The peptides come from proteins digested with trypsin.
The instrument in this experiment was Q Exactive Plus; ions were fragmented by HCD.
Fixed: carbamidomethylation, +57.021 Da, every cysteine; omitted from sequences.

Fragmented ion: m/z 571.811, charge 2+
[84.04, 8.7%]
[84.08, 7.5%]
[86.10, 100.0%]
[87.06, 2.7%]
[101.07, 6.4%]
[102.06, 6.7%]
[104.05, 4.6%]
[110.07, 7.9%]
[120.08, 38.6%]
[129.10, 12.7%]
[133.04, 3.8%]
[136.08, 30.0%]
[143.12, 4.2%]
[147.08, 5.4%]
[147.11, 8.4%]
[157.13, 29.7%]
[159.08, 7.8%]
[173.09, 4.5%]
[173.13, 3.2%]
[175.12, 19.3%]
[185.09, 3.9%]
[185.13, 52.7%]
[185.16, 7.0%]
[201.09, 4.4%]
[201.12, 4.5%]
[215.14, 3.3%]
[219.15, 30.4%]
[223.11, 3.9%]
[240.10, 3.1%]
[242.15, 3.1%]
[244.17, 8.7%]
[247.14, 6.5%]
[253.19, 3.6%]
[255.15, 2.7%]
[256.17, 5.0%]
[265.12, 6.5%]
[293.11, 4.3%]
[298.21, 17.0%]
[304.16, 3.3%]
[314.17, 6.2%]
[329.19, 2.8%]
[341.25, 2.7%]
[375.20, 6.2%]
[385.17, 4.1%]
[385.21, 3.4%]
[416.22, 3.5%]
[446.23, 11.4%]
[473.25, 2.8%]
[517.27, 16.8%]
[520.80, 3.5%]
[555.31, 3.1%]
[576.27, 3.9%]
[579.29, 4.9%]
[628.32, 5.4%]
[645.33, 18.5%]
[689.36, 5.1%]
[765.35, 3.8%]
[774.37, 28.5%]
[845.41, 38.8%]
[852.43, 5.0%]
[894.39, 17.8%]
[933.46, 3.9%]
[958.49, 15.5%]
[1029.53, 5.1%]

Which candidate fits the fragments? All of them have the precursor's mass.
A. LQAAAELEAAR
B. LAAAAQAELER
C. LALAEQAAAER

C (LALAEQAAAER). b and y ions that find a matching peak: 4 for A, 6 for B and 12 for C.

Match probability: 99%
Peak annotations: immonium E-18 84.04; immonium L/I 86.10; immonium Q 101.07; immonium E 102.06; a2 157.13; AE-28 internal 173.09; y1 175.12; b2 185.13; AE internal 201.09; ALA internal 256.17; b3 298.21; y2 304.16; LAE internal 314.17; y3 375.20; y4 446.23; y5 517.27; y6 645.33; y7 774.37; y8 845.41; y9 958.49; y10 1029.53